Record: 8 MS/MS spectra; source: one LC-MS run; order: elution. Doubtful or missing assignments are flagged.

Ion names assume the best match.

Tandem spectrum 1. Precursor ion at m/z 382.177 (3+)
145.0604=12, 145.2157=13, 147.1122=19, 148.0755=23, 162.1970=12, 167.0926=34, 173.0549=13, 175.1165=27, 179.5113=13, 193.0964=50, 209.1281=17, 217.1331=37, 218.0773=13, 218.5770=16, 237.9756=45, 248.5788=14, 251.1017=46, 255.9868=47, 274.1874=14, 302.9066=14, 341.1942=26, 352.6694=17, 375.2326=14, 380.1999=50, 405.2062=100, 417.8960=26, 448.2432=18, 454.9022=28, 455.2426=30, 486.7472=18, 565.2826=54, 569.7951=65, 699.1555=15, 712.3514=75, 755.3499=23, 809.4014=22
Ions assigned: 147.1122 = y1, 341.1942 = y2, 565.2826 = y4, 712.3514 = y5, 809.4014 = y6, 405.2062 = y6++, 173.0549 = b2, 145.0604 = a2
Assignment: GDYPFSHH(cam)K (likely, 70%); alternatively something unlisted (unlikely, 30%)

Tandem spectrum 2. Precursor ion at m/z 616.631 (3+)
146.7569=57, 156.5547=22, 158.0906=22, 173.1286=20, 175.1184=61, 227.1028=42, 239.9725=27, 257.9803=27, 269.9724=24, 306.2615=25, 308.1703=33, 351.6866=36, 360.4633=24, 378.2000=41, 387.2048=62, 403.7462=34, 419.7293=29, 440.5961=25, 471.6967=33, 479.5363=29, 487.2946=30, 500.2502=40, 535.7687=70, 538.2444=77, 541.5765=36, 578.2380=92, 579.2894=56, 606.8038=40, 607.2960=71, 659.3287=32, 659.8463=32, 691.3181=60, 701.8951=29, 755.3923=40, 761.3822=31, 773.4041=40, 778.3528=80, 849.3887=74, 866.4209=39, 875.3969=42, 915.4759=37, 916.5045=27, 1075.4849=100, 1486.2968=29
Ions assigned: 175.1184 = y1, 578.2380 = y4, 691.3181 = y5, 778.3528 = y6, 849.3887 = y7, 1075.4849 = y9, 538.2444 = y9++, 308.1703 = b3, 351.6866 = b6++, 773.4041 = b7, 387.2048 = b7++, 500.2502 = b9++, 535.7687 = b10++, 579.2894 = b11++, 158.0906 = y1-NH3, 755.3923 = b7-H2O, 378.2000 = b7-H2O++, 227.1028 = int PE
Assignment: LGHIH(cam)SAPEASLC(cam)QDR (possible, 40%); alternatively LGH(cam)IHSAPEASLC(cam)QDR (unlikely, 20%); alternatively (cam)-LGHIHSAPEASLC(cam)QDR (unlikely, 15%); alternatively something unlisted (unlikely, 25%)
The site of the modification is ambiguous.

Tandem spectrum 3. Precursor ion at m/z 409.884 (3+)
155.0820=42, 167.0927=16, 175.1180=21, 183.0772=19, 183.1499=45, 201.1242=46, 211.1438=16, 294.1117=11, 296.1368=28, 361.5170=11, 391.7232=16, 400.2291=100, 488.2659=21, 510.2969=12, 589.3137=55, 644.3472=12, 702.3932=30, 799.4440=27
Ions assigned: 488.2659 = y3, 589.3137 = y4, 702.3932 = y5, 799.4440 = y6, 400.2291 = y6++, 391.7232 = y6-NH3++, 183.0772 = b2-H2O, 183.1499 = int LP-CO, 211.1438 = int LP, 296.1368 = int TH(cam)
Assignment: EADLPITH(cam)FK (possible, 40%); alternatively something unlisted (possible, 60%)

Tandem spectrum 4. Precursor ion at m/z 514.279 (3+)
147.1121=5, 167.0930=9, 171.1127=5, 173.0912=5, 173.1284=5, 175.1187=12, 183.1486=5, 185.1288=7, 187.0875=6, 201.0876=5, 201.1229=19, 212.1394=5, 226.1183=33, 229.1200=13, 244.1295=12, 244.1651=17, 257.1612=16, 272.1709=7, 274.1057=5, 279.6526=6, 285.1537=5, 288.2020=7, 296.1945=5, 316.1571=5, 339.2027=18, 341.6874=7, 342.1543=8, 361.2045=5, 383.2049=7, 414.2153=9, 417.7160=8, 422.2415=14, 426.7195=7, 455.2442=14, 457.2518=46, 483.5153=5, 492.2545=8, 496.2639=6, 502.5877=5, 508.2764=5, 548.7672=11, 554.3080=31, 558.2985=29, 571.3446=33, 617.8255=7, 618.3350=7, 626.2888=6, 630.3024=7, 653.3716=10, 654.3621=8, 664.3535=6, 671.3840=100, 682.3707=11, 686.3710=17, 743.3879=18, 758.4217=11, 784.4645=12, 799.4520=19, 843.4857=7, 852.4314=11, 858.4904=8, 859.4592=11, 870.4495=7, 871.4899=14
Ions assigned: 175.1187 = y1, 457.2518 = y4, 558.2985 = y5, 279.6526 = y5++, 671.3840 = y6, 758.4217 = y7, 859.4592 = y8, 342.1543 = b2, 455.2442 = b3, 554.3080 = b4, 682.3707 = b5, 341.6874 = b5++, 870.4495 = b7, 653.3716 = y6-H2O, 654.3621 = y6-NH3, 664.3535 = b5-H2O, 383.2049 = b6-H2O++, 852.4314 = b7-H2O, 426.7195 = b7-H2O++, 167.0930 = a1, 508.2764 = prec-H2O+++, 173.1284 = int SL-CO, 201.1229 = int SL
Assignment: H(cam)FIVQTSLTPNAR (possible, 50%); alternatively (cam)-HFIVQTSLTPNAR (unlikely, 20%); alternatively something unlisted (unlikely, 30%)
The site of the modification is ambiguous.

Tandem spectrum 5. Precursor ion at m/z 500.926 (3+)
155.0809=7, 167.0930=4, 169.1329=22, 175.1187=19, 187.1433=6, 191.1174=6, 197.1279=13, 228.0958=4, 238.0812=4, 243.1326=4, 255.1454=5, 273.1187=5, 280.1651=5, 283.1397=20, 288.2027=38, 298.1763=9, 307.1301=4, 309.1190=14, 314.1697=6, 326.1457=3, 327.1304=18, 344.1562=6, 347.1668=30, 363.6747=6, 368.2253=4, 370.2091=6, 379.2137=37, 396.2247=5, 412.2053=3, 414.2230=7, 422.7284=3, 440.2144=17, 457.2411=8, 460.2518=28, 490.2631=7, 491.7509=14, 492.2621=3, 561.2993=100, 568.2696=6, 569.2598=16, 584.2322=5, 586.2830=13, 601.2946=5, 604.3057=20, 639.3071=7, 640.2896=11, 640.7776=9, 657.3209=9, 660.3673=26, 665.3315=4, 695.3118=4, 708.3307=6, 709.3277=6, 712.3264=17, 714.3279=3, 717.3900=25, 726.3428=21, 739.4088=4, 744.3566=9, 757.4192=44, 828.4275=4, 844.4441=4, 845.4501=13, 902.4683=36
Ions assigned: 175.1187 = y1, 347.1668 = y3, 460.2518 = y4, 561.2993 = y5, 660.3673 = y6, 757.4192 = y7, 379.2137 = y7++, 844.4441 = y8, 422.7284 = y8++, 273.1187 = b2, 344.1562 = b3, 457.2411 = b4, 586.2830 = b5, 657.3209 = b6, 744.3566 = b7, 739.4088 = y7-H2O, 370.2091 = y7-H2O++, 326.1457 = b3-H2O, 327.1304 = b3-NH3, 440.2144 = b4-NH3, 568.2696 = b5-H2O, 569.2598 = b5-NH3, 639.3071 = b6-H2O, 640.2896 = b6-NH3, 726.3428 = b7-H2O, 169.1329 = int PV-CO, 197.1279 = int PV, 243.1326 = int LE, 280.1651 = int PVT-H2O, 298.1763 = int PVT, 314.1697 = int ALE
Assignment: (cam)-QSALEASPVTIGDR (likely, 65%); alternatively something unlisted (unlikely, 35%)

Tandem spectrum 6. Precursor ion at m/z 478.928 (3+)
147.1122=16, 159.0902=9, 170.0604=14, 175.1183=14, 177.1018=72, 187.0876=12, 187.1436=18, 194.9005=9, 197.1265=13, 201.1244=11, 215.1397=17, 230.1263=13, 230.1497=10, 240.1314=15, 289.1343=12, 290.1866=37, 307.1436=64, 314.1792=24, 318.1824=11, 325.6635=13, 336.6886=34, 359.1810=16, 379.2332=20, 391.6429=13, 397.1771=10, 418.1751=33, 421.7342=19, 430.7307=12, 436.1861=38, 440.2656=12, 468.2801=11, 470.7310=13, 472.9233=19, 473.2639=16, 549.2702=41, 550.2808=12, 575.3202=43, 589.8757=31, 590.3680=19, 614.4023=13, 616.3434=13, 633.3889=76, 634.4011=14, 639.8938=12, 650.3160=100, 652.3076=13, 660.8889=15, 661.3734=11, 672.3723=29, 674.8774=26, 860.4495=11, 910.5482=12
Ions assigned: 147.1122 = y1, 307.1436 = y2, 436.1861 = y3, 549.2702 = y4, 650.3160 = y5, 325.6635 = y5++, 860.4495 = y7, 430.7307 = y7++, 318.1824 = b2, 575.3202 = b4, 672.3723 = b5, 336.6886 = b5++, 289.1343 = y2-H2O, 418.1751 = y3-H2O, 177.1018 = a1, 290.1866 = a2, 472.9233 = prec-H2O+++, 187.1436 = int LT-CO, 197.1265 = int LT-H2O, 215.1397 = int LT, 468.2801 = int LKEP
Assignment: (cam)-FLKEPLTLEC(cam)K (likely, 65%); alternatively something unlisted (unlikely, 35%)

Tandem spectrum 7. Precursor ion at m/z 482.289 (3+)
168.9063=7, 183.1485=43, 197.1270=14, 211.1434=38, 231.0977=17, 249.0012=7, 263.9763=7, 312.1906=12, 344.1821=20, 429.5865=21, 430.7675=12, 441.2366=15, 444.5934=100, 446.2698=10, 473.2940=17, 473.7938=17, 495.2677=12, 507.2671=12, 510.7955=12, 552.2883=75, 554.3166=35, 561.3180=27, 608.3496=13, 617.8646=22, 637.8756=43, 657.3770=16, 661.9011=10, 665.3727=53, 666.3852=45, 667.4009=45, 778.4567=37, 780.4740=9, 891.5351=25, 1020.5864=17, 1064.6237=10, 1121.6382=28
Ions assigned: 665.3727 = y5, 778.4567 = y6, 1020.5864 = y8, 510.7955 = y8++, 312.1906 = b3, 667.4009 = b6
Assignment: TPLLLELNPLH(cam)K (unlikely, 30%); alternatively something unlisted (likely, 70%)

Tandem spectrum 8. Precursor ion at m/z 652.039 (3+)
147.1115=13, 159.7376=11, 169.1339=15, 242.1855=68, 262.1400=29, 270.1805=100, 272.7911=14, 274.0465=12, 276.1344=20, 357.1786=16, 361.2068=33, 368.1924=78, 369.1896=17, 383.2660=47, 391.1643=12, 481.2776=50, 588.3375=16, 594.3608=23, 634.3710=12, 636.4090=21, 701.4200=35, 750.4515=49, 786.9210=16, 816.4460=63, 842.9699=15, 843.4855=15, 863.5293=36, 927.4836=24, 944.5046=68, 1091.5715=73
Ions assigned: 147.1115 = y1, 262.1400 = y2, 361.2068 = y3, 588.3375 = y5, 701.4200 = y6, 816.4460 = y7, 944.5046 = y8, 1091.5715 = y9, 842.9699 = y15++, 270.1805 = b2, 383.2660 = b3, 636.4090 = b6, 750.4515 = b7, 863.5293 = b8, 927.4836 = y8-NH3, 242.1855 = a2, 276.1344 = int FQ, 357.1786 = int QDL, 368.1924 = int PVGN, 391.1643 = int FQD, 481.2776 = int PVGNI
Assignment: (cam)-LVIPVGNIFQDLQVVDK (likely, 70%); alternatively something unlisted (unlikely, 30%)

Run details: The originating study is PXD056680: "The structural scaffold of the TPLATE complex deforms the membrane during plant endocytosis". The sample was sourced from Arabidopsis thaliana. Protease: trypsin.